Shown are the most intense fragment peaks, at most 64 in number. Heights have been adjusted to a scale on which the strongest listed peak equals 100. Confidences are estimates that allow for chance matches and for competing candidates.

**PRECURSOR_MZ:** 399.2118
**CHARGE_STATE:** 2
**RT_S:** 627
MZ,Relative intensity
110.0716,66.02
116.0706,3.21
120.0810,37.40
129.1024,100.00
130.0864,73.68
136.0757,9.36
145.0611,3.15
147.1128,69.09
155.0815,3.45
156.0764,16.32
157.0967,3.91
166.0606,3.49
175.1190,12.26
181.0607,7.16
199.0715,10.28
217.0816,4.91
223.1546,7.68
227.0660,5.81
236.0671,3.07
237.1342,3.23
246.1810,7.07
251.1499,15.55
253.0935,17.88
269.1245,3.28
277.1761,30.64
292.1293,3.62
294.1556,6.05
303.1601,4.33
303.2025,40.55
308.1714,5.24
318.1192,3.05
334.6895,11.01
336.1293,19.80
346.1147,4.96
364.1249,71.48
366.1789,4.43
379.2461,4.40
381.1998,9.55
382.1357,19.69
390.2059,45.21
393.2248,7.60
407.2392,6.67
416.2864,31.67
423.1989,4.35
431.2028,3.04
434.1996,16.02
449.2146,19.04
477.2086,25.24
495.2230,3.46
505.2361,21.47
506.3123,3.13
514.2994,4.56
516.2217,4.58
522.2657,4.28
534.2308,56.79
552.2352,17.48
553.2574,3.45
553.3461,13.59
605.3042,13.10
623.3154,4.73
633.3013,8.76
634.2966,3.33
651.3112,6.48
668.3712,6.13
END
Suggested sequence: EDHLGVK (confidence 99%)
Modified residues: none | Intensity explained: 74% | Observed mass: 796.409 Da | Order not shown by the fragments: none
What each peak is: 129.10: y1-H2O, 130.09: y1-NH3, 364.12: b3-H2O, 147.11: y1, 110.07: imm H, 534.23: b5-H2O, 390.21: parent-H2O(2+), 303.20: y3, 416.29: y4, 277.18: y5(2+), 477.21: b4-H2O, 382.14: b3, 253.09: int(DH), 552.24: b5, 251.15: int(HL), 553.35: y5, 334.69: y6(2+), 633.30: b6-H2O, 223.15: int(HL-CO), 246.18: y2, 407.24: int(HLGV), 651.31: b6, 668.37: y6, 227.07: b2-H2O, 308.17: int(HLG), 217.08: a2, 623.32: a6, 366.18: int(DHL), 423.20: int(DHLG), 157.10: int(GV), 495.22: b4

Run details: The digesting enzyme was trypsin. Run on Q Exactive, fragmented with HCD.